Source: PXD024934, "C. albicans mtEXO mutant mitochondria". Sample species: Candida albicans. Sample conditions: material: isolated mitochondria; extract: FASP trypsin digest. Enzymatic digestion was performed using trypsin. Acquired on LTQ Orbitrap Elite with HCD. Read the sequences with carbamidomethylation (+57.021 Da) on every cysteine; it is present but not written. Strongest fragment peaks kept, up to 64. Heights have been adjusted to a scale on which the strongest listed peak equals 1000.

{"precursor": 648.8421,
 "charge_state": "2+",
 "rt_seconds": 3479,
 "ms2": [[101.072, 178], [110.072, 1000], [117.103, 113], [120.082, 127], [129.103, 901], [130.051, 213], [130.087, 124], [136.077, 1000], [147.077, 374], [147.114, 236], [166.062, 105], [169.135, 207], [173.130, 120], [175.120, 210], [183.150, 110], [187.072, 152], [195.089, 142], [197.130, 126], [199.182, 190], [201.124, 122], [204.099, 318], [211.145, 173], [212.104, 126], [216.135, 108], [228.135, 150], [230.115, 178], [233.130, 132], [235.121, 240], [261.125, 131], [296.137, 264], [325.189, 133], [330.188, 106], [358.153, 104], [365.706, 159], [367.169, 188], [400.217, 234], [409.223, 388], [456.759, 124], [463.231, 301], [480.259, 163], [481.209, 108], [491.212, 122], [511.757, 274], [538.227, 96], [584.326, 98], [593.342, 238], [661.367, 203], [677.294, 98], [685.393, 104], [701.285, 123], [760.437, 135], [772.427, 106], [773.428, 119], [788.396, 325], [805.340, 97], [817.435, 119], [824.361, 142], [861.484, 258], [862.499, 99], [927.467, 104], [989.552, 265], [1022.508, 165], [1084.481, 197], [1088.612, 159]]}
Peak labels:
y1 +Q: 147.08
y2 +G: 204.10
b3 +TGH: 296.14
b5 +AL: 480.26
b6 +L: 593.34
b7^2 +H: 365.71
b8 +S: 817.44
b8^2: 409.22
y1-NH3: 130.05
y2-NH3: 187.07
b8-H2O^2: 400.22
b9-H2O^2: 456.76
imm(Q): 101.07
imm(H): 110.07
imm(Y): 136.08
Likeliest peptide: TGHALLHSLYGQ (98%)
PTMs: none
Molecular formula: C58H89N17O17
Error: +5.7 ppm
Intensity explained: 37%
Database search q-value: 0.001
Cleavage: one end was not made by the enzyme